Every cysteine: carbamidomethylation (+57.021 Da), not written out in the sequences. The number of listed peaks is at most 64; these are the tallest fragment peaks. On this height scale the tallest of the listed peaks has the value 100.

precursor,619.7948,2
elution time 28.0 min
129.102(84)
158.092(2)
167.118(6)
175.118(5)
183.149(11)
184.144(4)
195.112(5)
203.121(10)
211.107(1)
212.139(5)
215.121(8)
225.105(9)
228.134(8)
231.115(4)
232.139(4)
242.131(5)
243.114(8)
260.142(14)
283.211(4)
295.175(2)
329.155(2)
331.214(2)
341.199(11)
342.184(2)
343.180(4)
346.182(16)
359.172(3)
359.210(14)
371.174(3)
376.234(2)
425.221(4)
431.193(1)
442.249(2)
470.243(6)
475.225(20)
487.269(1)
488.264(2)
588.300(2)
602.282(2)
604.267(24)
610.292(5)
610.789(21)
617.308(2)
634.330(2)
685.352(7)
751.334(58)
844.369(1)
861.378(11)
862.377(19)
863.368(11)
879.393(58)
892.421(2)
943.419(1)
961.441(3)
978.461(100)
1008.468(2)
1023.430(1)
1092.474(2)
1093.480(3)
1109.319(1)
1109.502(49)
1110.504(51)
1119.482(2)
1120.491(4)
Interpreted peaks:
y1-NH3 158.092
y1 175.118
int(MV-CO) 203.121
int(VQ) 228.134
int(MV) 231.115
y2 232.139
b2-H2O 242.131
b2-NH3 243.114
b2 260.142
y3-NH3 329.155
a3 331.214
b3-H2O 341.199
b3-NH3 342.184
y3 346.182
int(MVQ) 359.172
b3 359.210
y7-H2O++ 431.193
b4-NH3 470.243
y4 475.225
b4 487.269
y5 604.267
precursor-H2O++ 610.292
precursor-NH3++ 610.789
b5-NH3 617.308
b5 634.330
y6 751.334
y7-H2O 861.378
y7-H2O 13C 862.377
y7 879.393
b7 892.421
y8-NH3 961.441
y8 978.461
y9-NH3 1092.474
y9-NH3 13C 1093.480
y9 1109.502
y9 13C 1110.504
Putative peptide: KMVQFEENGR selected as M+1
Confidence: 90%
Molecular formula: C52H84N16O17S
Cleavages seen: 9 of 9
Protein: T-complex protein 1 subunit gamma (CCT3, P49368)
Protein positions: 181-190
Organism: Homo sapiens
Observed mass: 1237.575 Da (M+1 peak)

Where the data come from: The sample originates from Homo sapiens. The method of fragmentation was HCD.